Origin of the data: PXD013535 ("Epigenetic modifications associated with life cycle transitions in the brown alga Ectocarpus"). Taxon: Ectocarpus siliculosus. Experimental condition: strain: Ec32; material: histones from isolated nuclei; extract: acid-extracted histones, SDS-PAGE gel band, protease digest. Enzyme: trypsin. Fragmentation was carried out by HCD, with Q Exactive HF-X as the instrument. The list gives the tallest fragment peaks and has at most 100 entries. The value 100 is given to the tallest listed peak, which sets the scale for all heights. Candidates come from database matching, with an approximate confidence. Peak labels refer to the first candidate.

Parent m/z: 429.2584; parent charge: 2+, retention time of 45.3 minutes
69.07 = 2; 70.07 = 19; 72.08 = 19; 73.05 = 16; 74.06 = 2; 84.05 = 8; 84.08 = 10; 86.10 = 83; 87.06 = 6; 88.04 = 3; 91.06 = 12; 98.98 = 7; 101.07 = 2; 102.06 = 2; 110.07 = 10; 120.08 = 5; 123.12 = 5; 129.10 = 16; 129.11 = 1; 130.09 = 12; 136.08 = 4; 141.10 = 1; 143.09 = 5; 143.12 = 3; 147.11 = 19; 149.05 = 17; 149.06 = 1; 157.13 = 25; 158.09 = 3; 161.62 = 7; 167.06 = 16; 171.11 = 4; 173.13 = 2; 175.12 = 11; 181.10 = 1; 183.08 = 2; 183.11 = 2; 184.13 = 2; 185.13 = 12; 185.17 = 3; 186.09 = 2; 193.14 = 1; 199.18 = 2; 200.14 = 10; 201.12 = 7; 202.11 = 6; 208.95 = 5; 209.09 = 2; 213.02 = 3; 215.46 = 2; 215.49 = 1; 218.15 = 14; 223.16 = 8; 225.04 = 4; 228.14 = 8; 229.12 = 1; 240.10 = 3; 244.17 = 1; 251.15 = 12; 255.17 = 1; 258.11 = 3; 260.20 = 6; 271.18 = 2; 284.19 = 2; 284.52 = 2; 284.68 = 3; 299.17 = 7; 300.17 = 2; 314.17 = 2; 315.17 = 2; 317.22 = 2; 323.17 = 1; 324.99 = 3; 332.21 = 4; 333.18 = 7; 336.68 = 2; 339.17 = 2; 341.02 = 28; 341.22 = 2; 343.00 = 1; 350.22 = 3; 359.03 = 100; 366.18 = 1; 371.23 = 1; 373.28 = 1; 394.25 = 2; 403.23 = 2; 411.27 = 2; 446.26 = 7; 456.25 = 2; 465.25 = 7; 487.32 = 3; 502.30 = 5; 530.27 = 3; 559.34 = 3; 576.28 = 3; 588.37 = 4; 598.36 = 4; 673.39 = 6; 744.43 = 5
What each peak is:
147.11: y1
218.15: y2
333.18: y3
446.26: y4
559.34: y5
673.39: y6
744.43: y7
185.13: b2
299.17: b3
129.10: y1-18
130.09: y1-17
200.14: y2-18
201.12: y2-17
315.17: y3-18
394.25: b4-18
157.13: a2
271.18: a3
341.22: internal NIL
456.25: internal NILD
84.08: imm(K-17)
86.10: imm(L/I)
87.06: imm(N)
88.04: imm(D)
Best hit: LANILDAK
Estimated confidence: 99%
Chemical formula: C38H68N10O12; Theoretical neutral mass: 856.5018 Da; Share of listed intensity explained: 36%; Source protein: Short-chain dehydrogenase (Esi_0052_0193, D8LPM3); Position in protein: 208-215; Species: Ectocarpus siliculosus; Neutral mass: 856.502 Da; Order taken from the database: none